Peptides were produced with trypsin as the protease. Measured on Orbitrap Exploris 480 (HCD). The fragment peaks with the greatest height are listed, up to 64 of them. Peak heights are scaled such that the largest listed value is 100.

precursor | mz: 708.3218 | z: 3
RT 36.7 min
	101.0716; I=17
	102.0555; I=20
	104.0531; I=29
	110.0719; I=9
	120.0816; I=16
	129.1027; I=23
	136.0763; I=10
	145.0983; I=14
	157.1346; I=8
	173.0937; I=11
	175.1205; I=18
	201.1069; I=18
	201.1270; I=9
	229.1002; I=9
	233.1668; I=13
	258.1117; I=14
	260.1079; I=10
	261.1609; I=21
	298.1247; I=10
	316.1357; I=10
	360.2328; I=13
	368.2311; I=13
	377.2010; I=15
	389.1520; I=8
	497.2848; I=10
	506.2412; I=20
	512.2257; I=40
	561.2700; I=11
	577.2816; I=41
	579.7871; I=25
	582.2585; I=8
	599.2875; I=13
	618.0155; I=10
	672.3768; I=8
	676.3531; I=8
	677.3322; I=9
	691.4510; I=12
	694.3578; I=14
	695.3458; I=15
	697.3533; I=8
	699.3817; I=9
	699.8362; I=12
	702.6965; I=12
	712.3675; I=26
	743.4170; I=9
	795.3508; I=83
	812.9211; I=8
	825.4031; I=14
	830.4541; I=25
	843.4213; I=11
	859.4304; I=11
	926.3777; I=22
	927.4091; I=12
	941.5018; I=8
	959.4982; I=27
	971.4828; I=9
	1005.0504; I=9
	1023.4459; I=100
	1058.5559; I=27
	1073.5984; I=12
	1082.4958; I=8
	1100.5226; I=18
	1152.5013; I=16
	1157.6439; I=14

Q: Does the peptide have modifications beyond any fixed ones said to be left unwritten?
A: The answer is no.

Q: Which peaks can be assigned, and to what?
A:
imm Q 101.07
imm E 102.06
imm M 104.05
a2 145.10
b2 173.09
y1 175.12
int PM-CO 201.11
int PM 229.10
int QE 258.11
int MQ 260.11
int PMS-H2O 298.12
int PMS 316.14
y3 377.20
int MQE 389.15
y4 506.24
y9^2 512.23
y5 577.28
b7-NH3 582.26
b7 599.29
b8-H2O 694.36
b8-NH3 695.35
b8 712.37
y7 795.35
b9-H2O 825.40
b9 843.42
y8 926.38
b10 971.48
y9 1023.45
b11-H2O 1082.50
b11 1100.52
y10 1152.50

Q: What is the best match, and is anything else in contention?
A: TAGPGNTLMQEPMSMAEAMR, probability 99%

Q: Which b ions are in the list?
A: b2, b7, b8, b9, b10 and b11.